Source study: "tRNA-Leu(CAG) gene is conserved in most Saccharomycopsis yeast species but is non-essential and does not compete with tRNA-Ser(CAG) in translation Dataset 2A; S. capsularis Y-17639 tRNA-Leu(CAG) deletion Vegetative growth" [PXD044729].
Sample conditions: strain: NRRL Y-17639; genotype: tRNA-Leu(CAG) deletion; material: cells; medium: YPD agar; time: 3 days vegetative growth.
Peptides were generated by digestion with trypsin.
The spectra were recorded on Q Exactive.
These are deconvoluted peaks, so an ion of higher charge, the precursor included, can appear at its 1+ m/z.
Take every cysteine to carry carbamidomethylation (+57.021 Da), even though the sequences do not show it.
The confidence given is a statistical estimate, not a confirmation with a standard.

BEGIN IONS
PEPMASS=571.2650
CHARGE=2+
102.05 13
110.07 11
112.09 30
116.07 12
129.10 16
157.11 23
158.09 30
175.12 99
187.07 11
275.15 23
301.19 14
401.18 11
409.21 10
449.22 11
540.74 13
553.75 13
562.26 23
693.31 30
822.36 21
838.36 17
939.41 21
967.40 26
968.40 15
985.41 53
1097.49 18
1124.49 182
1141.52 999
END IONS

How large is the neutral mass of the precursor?
Multiplying (m/z − 1.00728) by 2 gives a neutral mass of 1140.515 Da.

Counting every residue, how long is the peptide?
10 residues.

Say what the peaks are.
175.12 = y1, 693.31 = y7, 822.36 = y8, 985.41 = y9, 449.22 = b3, 838.36 = b8, 967.40 = b9, 157.11 = y1-H2O, 158.09 = y1-NH3, 401.18 = y4-NH3, 968.40 = y9-NH3, 939.41 = a9, 562.26 = precursor-H2O^2+, 1141.52 = precursor, 102.05 = Imm-E, 112.09 = Imm-R-NH3

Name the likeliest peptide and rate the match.
RYESTSGGER
Est. probability: 0.99
Alternative assignments: nothing close

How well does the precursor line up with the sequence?
Calc. m/z 571.2653, error -0.5 ppm.

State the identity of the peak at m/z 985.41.
The ion at m/z 985.41 is y9, corresponding to the last 9 residues (YESTSGGER), charge 1+.

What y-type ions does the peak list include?
y1, y7, y8 and y9.